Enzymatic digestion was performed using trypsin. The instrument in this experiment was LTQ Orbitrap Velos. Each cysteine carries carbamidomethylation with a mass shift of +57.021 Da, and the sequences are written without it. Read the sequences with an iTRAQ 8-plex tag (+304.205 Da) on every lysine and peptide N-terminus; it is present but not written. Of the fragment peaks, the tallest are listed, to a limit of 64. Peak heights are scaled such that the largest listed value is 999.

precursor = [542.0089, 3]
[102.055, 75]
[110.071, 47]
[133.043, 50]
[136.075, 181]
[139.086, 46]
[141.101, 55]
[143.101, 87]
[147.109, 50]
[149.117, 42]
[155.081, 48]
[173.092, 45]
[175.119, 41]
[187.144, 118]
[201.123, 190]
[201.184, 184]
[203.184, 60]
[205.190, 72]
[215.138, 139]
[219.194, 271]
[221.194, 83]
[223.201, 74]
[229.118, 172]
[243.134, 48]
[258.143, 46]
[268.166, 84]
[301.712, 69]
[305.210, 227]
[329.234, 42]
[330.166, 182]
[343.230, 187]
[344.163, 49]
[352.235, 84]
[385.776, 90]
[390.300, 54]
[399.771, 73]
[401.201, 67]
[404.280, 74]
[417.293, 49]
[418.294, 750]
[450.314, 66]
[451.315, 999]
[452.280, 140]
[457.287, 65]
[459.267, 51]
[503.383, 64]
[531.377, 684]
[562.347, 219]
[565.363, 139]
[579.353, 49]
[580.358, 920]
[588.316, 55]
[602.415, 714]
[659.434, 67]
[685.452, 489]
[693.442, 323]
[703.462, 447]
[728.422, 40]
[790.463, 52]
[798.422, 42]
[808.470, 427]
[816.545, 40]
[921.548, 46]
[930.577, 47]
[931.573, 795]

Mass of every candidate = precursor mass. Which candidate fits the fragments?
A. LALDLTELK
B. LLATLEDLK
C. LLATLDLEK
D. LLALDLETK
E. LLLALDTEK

C, sequence LLATLDLEK.

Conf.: near certain, 99%
Fragment matches: 451.315 [y(1)] | 580.358 [y(2)] | 931.573 [b(6)] | 418.294 [b(1)] | 602.415 [b(3)] | 531.377 [b(2)] | 685.452 [b(4)-H2O] | 703.462 [b(4)] | 808.470 [y(4)] | 693.442 [y(3)] | 305.210 [tag ion] | 562.347 [y(2)-H2O] | 201.123 [LD-CO internal] | 330.166 [TLD internal] | 229.118 [LD internal] | 215.138 [TL internal] | 187.144 [TL-CO internal] | 102.055 [E immonium] | 401.201 [ATLD internal] | 503.383 [a(2)] | 390.300 [a(1)] | 790.463 [y(4)-H2O] | 243.134 [LE internal] | 155.081 [AT-H2O internal] | 921.548 [y(5)] | 173.092 [AT internal] | 816.545 [b(5)]